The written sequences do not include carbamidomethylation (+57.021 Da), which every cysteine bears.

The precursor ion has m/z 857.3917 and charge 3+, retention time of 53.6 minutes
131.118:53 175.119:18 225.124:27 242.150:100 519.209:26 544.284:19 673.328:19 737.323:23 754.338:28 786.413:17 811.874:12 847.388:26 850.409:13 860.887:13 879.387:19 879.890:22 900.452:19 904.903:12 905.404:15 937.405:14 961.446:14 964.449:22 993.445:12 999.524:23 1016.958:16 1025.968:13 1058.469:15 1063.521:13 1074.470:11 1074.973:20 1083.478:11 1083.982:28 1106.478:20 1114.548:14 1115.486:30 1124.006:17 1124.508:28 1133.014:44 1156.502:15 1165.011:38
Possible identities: {"LQVDELDADLIEDVNIEM[Oxidation]SQAR plus a calcium ion in place of two protons (+37.947 Da), site not determined": 0.40, "anything else": 0.60}
Neutral mass: 2569.153 Da
Fragment annotation:
242.150: b2
1133.014: y20-CH4SO++
1165.011: y20++
1115.486: y19++
225.124: b2-NH3
847.388: y15-CH4SO++
999.524: y9-CH4SO
737.323: y6
879.890: y15++ iso1
964.449: y8
1106.478: y19-H2O++
673.328: y6-CH4SO
544.284: y5-CH4SO
879.387: y15++
900.452: y8-CH4SO
175.119: y1
786.413: y7-CH4SO
1156.502: y20-NH3++
1114.548: y10-CH4SO
961.446: y17-CH4SO++
1063.521: y9
850.409: y7
993.445: y17++
1083.478: y19-CH4SO++

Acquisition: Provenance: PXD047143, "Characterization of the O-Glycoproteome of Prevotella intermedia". Sample source (organism): Prevotella intermedia ATCC 25611 = DSM 20706. Experimental condition: strain: ATCC 25611. The digestion used trypsin. The mass spectrometer was Orbitrap Fusion Lumos.